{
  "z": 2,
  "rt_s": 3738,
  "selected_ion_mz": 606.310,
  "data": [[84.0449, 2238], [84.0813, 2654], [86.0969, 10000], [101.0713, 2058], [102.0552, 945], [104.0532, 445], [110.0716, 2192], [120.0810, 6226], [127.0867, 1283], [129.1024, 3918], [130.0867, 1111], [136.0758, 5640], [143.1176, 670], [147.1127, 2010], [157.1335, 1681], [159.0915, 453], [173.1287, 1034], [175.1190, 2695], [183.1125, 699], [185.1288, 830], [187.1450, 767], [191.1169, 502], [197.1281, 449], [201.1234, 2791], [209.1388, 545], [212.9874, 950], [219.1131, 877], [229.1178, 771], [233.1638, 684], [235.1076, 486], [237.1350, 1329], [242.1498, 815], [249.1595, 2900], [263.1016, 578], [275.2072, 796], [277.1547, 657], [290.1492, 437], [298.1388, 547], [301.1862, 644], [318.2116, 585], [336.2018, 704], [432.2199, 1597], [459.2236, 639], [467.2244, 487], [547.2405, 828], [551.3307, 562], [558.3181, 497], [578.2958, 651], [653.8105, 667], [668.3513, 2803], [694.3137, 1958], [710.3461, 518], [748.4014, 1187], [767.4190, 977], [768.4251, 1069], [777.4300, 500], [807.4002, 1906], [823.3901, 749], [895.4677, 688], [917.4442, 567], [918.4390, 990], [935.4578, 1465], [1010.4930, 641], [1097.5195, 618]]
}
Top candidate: YLQLFDQER (strong, 90%)
Elemental formula: C55H82N14O17
Calculated mass: 1210.5982 Da
Share of listed intensity explained: 49%
Cleavages seen: 5 of 8
Measured neutral mass: 1210.605 Da
Order not fixed by the main ion series: Y1-L2, F5-D6, Q7-E8
Fragment annotation: 86.0969 is immonium L/I; 120.0810 is immonium F; 136.0758 is immonium Y; 249.1595 is a2; 175.1190 is y1; 84.0449 is immonium E-H2O; 101.0713 is immonium Q; 694.3137 is y5; 807.4002 is y6; 432.2199 is y3; 935.4578 is y7; 918.4390 is y7-NH3; 102.0552 is immonium E; 242.1498 is internal LQ; 277.1547 is b2; 459.2236 is y7-H2O 2+; 263.1016 is internal FD; 917.4442 is y7-H2O; 235.1076 is internal FD-CO

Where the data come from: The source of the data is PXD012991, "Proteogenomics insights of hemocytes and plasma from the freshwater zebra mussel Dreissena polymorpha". Source species: Dreissena polymorpha. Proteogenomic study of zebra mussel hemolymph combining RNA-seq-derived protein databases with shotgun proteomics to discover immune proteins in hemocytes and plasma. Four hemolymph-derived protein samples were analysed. Peptides were produced with trypsin as the protease. The instrument was Q Exactive.